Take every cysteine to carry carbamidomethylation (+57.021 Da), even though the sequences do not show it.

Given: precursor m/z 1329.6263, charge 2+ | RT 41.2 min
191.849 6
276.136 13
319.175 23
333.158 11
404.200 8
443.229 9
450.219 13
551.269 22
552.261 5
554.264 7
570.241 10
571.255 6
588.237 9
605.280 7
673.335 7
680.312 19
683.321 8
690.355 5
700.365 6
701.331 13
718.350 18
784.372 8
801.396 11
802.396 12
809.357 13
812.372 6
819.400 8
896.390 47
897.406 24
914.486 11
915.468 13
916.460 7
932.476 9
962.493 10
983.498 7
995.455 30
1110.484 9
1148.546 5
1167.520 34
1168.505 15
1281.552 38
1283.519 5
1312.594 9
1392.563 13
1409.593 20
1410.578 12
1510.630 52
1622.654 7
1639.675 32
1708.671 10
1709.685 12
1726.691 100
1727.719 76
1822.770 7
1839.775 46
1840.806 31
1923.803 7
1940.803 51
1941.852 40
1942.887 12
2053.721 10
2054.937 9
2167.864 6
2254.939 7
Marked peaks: 319.175 is y3+ | 450.219 is y4+ | 551.269 is y5+ | 680.312 is y6+ | 809.357 is y7+ | 896.390 is y8+ | 995.455 is y9+ | 1110.484 is y10+ | 1167.520 is y11+ | 1281.552 is y12+ | 1409.593 is y13+ | 1510.630 is y14+ | 1639.675 is y15+ | 1726.691 is y16+ | 1839.775 is y17+ | 276.136 is b2+ | 333.158 is b3+ | 404.200 is b4+ | 605.280 is b6+ | 718.350 is b7+ | 819.400 is b8+ | 932.476 is b9+ | 1148.546 is b11+ | 1392.563 is y13-NH3+ | 1622.654 is y15-NH3+ | 1709.685 is y16-NH3+ | 1822.770 is y17-NH3+ | 1923.803 is y18-NH3+ | 588.237 is b6-NH3+ | 701.331 is b7-NH3+ | 801.396 is b8-H2O+ | 914.486 is b9-H2O+ | 915.468 is b9-NH3+
Proposed sequence: FQGASNLTLSETQNGDVSEETMGSR (confidence 99%)
PTMs: none
Elemental formula: C107H172N32O45S
Precursor mass error: +19.0 ppm
Explained intensity: 61%
Backbone bonds with an ion: 20 of 24
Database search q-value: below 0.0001
Taxon: Homo sapiens
Observed mass: 2657.238 Da

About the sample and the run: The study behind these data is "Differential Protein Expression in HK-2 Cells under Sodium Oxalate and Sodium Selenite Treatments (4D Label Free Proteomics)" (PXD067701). Organism of origin: Homo sapiens. Recorded for this sample: strain: HK-2; material: cells. Peptides were produced with trypsin as the protease. Data were collected with HCD fragmentation on Q Exactive.